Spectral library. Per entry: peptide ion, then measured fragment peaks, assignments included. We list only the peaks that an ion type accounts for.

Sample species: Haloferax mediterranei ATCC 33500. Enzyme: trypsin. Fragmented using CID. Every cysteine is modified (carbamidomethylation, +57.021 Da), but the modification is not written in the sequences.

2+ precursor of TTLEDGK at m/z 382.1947
203.102/999 b2
561.282/788 y5
74.060/432 a1
373.183/370 precursor-H2O++
448.200/206 y4
130.087/201 y1-NH3
175.107/192 a2
662.325/133 y6
204.136/83 y2
319.161/61 y3
415.180/43 internal LEDG
373.679/36 precursor-NH3++
430.186/35 y4-H2O
84.079/29 imm K-NH3
543.273/13 y5-H2O
Confidence in the match: almost certain, 99%